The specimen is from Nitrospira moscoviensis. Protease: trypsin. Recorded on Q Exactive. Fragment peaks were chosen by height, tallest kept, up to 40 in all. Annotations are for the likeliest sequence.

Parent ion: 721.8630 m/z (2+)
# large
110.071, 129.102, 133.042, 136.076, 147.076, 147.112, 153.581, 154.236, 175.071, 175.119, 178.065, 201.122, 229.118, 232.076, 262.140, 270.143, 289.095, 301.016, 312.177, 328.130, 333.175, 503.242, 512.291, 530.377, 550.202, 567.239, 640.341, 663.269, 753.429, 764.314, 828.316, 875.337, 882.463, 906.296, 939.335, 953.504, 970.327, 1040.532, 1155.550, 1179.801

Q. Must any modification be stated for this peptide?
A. No modification to report.

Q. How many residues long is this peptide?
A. 13 residues long.

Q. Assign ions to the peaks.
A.
175.119	y1
312.177	y2
512.291	y4
640.341	y5
753.429	y6
882.463	y7
953.504	y8
1040.532	y9
1155.550	y10
175.071	b2
270.143	b3-H2O
147.076	a2
110.071	H immonium

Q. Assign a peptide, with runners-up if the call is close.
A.
  SSLDSAELQLSHR, probability 99%

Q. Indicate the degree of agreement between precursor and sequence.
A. The theoretical value, m/z 721.8653, yields a relative error of -3.2 ppm.